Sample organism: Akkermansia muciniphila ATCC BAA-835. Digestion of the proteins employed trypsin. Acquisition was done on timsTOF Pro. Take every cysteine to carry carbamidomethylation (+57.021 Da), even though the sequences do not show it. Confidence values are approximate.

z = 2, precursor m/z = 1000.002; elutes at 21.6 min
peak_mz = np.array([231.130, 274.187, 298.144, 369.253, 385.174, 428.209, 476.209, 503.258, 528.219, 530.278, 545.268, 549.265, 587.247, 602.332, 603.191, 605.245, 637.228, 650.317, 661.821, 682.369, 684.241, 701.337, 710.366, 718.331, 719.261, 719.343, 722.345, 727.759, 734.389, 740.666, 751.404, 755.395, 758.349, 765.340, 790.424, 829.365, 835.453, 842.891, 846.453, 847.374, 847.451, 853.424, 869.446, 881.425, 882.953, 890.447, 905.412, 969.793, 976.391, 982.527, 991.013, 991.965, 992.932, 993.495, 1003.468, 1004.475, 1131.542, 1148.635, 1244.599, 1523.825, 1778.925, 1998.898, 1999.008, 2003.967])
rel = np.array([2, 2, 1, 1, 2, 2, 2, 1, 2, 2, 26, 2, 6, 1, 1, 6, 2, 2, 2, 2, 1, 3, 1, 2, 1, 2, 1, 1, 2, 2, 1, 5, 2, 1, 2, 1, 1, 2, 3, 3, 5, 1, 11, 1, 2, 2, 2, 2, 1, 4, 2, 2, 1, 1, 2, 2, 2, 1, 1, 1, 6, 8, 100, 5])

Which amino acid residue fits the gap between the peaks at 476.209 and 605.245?
With a residue mass of 129.043, glutamate (E) matches the gap of 129.036.

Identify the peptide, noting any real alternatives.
{"GYSPAEIEGIINPIPESGR": "90%"}

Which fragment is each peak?
476.209 [b5], 545.268 [y5], 587.247 [b6-H2O], 605.245 [b6], 718.331 [b7], 755.395 [y7], 829.365 [b8-H2O], 846.453 [y16²⁺], 847.374 [b8], 869.446 [y8], 982.527 [y9], 991.013 [precursor-H2O²⁺], 1244.599 [b12], 1523.825 [y14], 1778.925 [y17], 1999.008 [precursor]

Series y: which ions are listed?
y5, y7, y8, y9, y14, y16 and y17.